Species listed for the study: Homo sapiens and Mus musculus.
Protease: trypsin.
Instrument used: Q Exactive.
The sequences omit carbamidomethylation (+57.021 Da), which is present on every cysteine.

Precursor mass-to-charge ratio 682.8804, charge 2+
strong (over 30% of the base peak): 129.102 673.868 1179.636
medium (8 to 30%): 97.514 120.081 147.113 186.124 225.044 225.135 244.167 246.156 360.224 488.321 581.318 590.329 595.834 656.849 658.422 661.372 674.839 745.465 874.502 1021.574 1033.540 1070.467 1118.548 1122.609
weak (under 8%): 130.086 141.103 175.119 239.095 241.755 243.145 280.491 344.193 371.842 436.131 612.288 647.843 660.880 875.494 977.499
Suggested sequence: GKGTFESGLKGGVK [0.99]
Modified residues: none; Chemical formula: C60H101N17O19; Monoisotopic mass: 1363.7460 Da; Mass error: +0.2 ppm; Backbone bonds with an ion: 9 of 13; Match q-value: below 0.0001
Peak identities: 120.081 = immonium F, 129.102 = y1-H2O, 130.086 = y1-NH3, 147.113 = y1, 186.124 = b2, 225.135 = b3-H2O, 243.145 = b3, 344.193 = b4, 360.224 = y4, 488.321 = y5, 581.318 = y12-H2O^2+, 590.329 = y12^2+, 658.422 = y7, 673.868 = precursor-H2O^2+, 745.465 = y8, 874.502 = y9, 1021.574 = y10, 1122.609 = y11, 1179.636 = y12